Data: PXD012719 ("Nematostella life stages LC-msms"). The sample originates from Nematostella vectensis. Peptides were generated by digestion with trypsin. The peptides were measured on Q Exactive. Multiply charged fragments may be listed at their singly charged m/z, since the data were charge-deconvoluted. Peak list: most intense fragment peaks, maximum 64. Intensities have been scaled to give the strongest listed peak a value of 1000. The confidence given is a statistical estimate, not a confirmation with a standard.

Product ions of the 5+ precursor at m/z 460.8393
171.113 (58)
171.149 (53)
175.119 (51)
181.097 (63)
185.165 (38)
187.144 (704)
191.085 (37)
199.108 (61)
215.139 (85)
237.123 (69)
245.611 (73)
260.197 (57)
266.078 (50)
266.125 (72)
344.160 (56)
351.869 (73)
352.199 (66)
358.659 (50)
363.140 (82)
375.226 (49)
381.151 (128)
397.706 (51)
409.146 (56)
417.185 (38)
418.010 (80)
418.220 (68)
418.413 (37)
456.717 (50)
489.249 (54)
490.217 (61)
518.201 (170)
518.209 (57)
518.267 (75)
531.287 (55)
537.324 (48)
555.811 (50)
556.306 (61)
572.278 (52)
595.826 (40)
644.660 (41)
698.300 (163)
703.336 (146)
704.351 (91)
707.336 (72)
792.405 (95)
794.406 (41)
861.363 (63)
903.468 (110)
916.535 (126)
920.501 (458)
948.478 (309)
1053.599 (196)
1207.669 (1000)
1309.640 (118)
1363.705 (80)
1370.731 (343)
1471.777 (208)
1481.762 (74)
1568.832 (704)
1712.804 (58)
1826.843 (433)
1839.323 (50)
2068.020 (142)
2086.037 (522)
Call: TIHQDHPTYPGHARPFANIK
Match confidence: 99%
Elemental formula: C104H154N32O28; Calculated mass: 2299.1610 Da; Error: -0.4 ppm; Backbone bonds with an ion: 10 of 19; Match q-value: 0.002; Measured neutral mass: 2299.160 Da
Peaks accounted for:
171.113 (58) "int(PT-CO)"
171.149 (53) "?"
175.119 (51) "?"
181.097 (63) "int(PT-H2O)"
185.165 (38) "?"
187.144 (704) "a2"
191.085 (37) "?"
199.108 (61) "int(PT)"
215.139 (85) "b2"
237.123 (69) "?"
245.611 (73) "?"
260.197 (57) "y2"
266.078 (50) "?"
266.125 (72) "int(HQ)"
344.160 (56) "?"
351.869 (73) "y9+++"
352.199 (66) "b3"
358.659 (50) "?"
363.140 (82) "?"
375.226 (49) "?"
381.151 (128) "int(HQD)"
397.706 (51) "?"
409.146 (56) "?"
417.185 (38) "?"
418.010 (80) "y18^5"
418.220 (68) "?"
418.413 (37) "?"
456.717 (50) "b8-H2O++"
489.249 (54) "?"
490.217 (61) "?"
518.201 (170) "?"
518.209 (57) "int(HQDH)"
518.267 (75) "?"
531.287 (55) "?"
537.324 (48) "?"
555.811 (50) "y10++"
556.306 (61) "?"
572.278 (52) "?"
595.826 (40) "y11-NH3++"
644.660 (41) "?"
698.300 (163) "?"
703.336 (146) "?"
704.351 (91) "?"
707.336 (72) "?"
792.405 (95) "?"
794.406 (41) "?"
861.363 (63) "?"
903.468 (110) "?"
916.535 (126) "y8"
920.501 (458) "?"
948.478 (309) "?"
1053.599 (196) "y9"
1207.669 (1000) "y11"
1309.640 (118) "?"
1363.705 (80) "?"
1370.731 (343) "y12"
1471.777 (208) "y13"
1481.762 (74) "?"
1568.832 (704) "y14"
1712.804 (58) "?"
1826.843 (433) "?"
1839.323 (50) "?"
2068.020 (142) "y18-H2O"
2086.037 (522) "y18"